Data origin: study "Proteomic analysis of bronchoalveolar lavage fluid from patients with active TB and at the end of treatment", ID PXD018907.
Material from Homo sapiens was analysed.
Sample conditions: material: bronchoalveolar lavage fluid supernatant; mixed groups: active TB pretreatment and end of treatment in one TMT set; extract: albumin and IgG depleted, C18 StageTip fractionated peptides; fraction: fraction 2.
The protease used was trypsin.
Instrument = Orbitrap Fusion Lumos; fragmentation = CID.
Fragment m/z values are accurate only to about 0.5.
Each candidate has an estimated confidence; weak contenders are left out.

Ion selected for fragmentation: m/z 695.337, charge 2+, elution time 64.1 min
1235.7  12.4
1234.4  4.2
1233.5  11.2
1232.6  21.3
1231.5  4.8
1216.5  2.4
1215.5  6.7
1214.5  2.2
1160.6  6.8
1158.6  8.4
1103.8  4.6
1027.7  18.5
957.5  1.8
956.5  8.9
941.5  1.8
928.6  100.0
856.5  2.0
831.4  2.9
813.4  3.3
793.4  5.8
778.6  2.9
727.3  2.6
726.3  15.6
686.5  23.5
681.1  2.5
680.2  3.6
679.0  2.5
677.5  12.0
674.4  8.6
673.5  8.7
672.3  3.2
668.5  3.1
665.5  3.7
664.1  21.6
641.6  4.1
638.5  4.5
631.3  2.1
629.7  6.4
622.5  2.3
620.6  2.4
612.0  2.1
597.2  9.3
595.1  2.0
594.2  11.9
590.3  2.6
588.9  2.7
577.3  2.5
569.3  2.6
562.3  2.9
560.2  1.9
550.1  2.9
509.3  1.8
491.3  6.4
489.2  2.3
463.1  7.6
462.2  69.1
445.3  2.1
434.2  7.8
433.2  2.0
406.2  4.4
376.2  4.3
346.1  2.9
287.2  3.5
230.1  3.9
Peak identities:
462.2,y4
577.3,y5 +D
664.1,y6 +S
793.4,y7 +E
956.5,y8 +Y
287.2,b1 +(+229.16)-G
434.2,b2 +F
597.2,b3 +Y
726.3,b4 +E
813.4,b5 +S
928.6,b6 +D
1027.7,b7 +V
1158.6,b8 +M
1215.5,b9 +G
346.1,y3-NH3
445.3,y4-NH3
560.2,y5-NH3
406.2,a2
569.3,a3
686.5,prec-H2O^2
463.1,y4 13C
727.3,b4 13C
957.5,y8 13C
1216.5,b9 13C
Putative peptide: (+229.16)-GFYESDVMGR (firm, 99%)
PTMs: a TMT 6/10/11-plex tag on the N-terminus
Neutral mass: 1388.659 Da